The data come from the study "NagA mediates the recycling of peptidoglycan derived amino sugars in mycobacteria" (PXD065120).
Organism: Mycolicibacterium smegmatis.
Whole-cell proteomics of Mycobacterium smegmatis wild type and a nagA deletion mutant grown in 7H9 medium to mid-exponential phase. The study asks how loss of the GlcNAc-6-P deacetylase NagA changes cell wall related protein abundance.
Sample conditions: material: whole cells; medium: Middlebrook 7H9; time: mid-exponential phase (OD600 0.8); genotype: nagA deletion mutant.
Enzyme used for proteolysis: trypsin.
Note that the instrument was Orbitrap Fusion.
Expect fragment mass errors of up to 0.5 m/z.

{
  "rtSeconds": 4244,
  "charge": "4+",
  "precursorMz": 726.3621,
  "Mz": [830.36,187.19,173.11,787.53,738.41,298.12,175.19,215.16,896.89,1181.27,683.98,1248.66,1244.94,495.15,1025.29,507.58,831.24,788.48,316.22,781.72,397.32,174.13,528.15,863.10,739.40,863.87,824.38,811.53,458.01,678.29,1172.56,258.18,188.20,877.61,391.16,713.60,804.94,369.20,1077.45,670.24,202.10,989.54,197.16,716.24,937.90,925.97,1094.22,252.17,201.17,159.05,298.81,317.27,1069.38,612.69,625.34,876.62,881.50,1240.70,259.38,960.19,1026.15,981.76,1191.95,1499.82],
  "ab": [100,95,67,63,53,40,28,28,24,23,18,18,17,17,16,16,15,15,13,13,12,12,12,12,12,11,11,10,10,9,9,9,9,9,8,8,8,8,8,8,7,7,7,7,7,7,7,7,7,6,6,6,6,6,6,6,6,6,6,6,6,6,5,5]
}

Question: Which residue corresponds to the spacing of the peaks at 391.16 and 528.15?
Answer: The two peaks differ by 136.99; this matches histidine (H), residue mass 137.06.

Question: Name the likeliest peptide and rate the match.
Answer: {"DVTVGAPVDMRPFAVVSGDHNPIHTDR": 0.99}

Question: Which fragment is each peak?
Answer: y1 = 175.19, a2 = 187.19, b2-H2O = 197.16, b2 = 215.16, b3-H2O = 298.12, b3 = 316.22, y3 = 391.16, b4-H2O = 397.32, y4 = 528.15, y18³⁺ = 683.98, y6 = 738.41, y21³⁺ = 787.53, y23³⁺ = 830.36, y16²⁺ = 881.50, y25³⁺ = 896.89, y8 = 989.54, y18²⁺ = 1025.29, y23²⁺ = 1244.94, y11 = 1248.66, y14-H2O = 1499.82

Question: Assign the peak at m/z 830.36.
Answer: The ion y23³⁺ gives the peak at m/z 830.36; it corresponds to the last 23 residues (GAPVDMRPFAVVSGDHNPIHTDR), charge 3+.

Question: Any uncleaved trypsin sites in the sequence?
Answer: The peptide contains none.

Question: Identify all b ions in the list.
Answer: b2 and b3.

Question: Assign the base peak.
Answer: The annotation at m/z 830.36 is y23³⁺, which stands for the last 23 residues (GAPVDMRPFAVVSGDHNPIHTDR), charge 3+.